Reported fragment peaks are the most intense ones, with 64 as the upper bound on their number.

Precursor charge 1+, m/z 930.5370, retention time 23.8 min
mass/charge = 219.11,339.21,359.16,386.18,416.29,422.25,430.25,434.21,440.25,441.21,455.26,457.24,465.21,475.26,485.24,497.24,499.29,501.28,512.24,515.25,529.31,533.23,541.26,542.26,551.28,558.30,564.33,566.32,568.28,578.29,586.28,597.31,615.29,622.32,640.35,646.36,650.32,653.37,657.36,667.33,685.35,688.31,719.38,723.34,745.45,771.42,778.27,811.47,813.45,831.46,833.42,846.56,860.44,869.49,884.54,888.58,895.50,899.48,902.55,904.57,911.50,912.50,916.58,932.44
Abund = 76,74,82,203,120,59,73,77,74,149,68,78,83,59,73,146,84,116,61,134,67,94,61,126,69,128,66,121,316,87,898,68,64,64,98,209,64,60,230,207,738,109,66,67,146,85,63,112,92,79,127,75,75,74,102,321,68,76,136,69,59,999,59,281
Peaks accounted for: {"y(4)+": 416.29, "y(6)+ +TE": 646.36, "y(7)+ +V": 745.45, "b(5)+": 515.25, "b(6)+ +A": 586.28, "b(7)+ +V": 685.35, "b(8)+ +K": 813.45, "b(5)-H2O+": 497.24, "b(6)-H2O+": 568.28, "b(7)-H2O+": 667.33, "a(6)+": 558.30, "a(7)+": 657.36, "parent-H2O+": 912.50}
Interpretation: GQVTEAVKV
Chance of being right: 99%
Modified residues: none
Elemental formula: C40H71N11O14
Monoisotopic mass: 929.5182 Da
Intensity explained: 48%
Protein match: Aldo-keto reductase family 1 member B1 (AKR1B1, P15121)
Position in protein: 26-34
Neutral mass: 929.530 Da

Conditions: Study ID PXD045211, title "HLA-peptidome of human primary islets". The material is from Homo sapiens. Sample conditions: material: pancreatic islets; clinical group: non-diabetic donor; treatment: none (untreated); extract: HLA class I-bound peptides (W6/32 immunoprecipitation). The analysis was done without digesting the sample with a protease. Mass spectrometer: timsTOF SCP.